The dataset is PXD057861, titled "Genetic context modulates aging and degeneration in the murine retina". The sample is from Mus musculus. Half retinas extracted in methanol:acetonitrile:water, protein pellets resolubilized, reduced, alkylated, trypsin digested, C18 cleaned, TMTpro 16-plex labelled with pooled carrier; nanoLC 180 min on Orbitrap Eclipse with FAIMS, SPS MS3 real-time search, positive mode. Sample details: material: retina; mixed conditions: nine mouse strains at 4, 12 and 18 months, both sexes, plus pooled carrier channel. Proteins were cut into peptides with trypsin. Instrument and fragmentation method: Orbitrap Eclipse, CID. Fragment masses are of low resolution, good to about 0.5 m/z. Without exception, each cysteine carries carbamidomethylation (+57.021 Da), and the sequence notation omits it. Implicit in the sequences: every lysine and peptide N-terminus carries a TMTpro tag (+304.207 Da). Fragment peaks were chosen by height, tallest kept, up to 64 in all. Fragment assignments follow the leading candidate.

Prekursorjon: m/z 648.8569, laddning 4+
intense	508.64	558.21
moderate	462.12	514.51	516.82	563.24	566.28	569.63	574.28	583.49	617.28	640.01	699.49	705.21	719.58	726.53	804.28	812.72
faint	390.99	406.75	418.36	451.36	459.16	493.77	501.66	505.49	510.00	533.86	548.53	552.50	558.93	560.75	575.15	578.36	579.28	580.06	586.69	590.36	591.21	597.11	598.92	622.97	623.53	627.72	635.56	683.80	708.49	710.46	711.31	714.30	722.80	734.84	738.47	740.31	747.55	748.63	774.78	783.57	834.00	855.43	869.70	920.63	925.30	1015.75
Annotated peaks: [(462.12, "y4"), (563.24, "y5 +T"), (726.53, "y6 +Y"), (855.43, "y7 +E"), (719.58, "y12 2+"), (783.57, "y13 2+ +Q"), (834.00, "y14 2+ +T"), (418.36, "b1 +I"), (699.49, "b4 +PAL"), (812.72, "b5 +L"), (514.51, "b7 2+ +NT"), (869.70, "b13 2+"), (1015.75, "b15 2+ +EY"), (804.28, "b12-H2O 2+"), (925.30, "b14-H2O 2+"), (558.21, "a3")]
Putative peptide: IPALLNTQPMLQLEYTATDR 99%
Elemental formula: C109[13C]7H191N27[15N]2O35S
Explained intensity: 40%
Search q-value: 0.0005
From protein: Fatty acid synthase (Fasn, P19096)
Location: 1251-1270
Neutral mass: 2591.398 Da
Residues the ladder does not order: P2-L4, P9-L13, A17-R20